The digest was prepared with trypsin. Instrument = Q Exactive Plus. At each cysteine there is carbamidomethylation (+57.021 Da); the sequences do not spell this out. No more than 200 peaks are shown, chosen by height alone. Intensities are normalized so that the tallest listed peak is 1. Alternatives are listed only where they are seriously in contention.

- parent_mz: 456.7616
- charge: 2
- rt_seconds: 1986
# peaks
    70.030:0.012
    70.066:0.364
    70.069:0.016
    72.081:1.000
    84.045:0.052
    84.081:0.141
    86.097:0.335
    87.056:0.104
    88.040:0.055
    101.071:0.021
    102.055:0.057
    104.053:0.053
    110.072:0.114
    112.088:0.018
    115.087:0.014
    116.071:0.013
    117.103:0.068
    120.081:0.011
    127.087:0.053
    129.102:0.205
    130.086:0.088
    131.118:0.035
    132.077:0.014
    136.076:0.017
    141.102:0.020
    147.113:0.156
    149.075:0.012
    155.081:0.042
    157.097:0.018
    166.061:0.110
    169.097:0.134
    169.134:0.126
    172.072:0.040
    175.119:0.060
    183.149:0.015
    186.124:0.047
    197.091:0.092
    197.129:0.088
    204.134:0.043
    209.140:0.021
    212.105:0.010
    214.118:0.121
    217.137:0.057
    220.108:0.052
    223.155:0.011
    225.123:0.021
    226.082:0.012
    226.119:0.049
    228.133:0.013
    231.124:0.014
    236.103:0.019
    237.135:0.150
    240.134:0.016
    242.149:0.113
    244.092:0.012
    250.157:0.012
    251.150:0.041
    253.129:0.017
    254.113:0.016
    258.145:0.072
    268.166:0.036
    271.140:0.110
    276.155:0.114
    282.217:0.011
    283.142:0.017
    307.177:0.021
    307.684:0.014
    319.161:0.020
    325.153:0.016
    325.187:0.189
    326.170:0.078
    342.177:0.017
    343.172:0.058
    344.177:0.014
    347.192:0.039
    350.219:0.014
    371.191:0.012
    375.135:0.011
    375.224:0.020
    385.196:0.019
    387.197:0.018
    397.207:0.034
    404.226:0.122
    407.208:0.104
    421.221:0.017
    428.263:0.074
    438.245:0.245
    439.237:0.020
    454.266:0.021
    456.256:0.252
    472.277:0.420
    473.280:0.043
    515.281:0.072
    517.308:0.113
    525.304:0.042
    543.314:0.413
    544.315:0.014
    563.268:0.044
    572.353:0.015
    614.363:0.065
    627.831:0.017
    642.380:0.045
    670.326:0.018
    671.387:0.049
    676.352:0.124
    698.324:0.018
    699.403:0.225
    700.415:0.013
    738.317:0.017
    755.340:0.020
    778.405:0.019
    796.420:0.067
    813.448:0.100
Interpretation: VNGVAPVEK
Assignment confidence: firm, 99%
Modifications: none
Theoretical neutral mass: 911.5076 Da
Mass error: +1.1 ppm
Explained intensity: 59%
Cleavages seen: 8 of 8
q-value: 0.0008
Order not shown by the fragments: none
Peak labels: 72.08 = immonium V, 472.28 = y4, 543.31 = y5, 70.07 = immonium P, 699.40 = y7, 129.10 = y1-H2O, 325.19 = internal-GVAP, 147.11 = y1, 84.08 = immonium K-NH3, 169.10 = internal-AP, 169.13 = internal-PV-CO, 214.12 = b2, 276.16 = y2, 271.14 = b3, 87.06 = immonium N, 813.45 = y8, 197.09 = b2-NH3, 130.09 = y1-NH3, 197.13 = internal-PV, 326.17 = internal-PVE, 258.15 = y2-H2O, 796.42 = y8-NH3, 102.06 = immonium E, 84.05 = immonium E-H2O, 186.12 = a2, 642.38 = y6, 473.28 = y4 iso1, 525.30 = y5-H2O, 172.07 = internal-NG, 268.17 = internal-VAP, 397.21 = internal-APVE, 454.27 = y4-H2O, 375.22 = y3, 141.10 = internal-AP-CO, 157.10 = internal-GV, 253.13 = b3-H2O, 342.18 = internal-NGVA, 254.11 = b3-NH3, 544.32 = y5 iso1, 228.13 = internal-GVA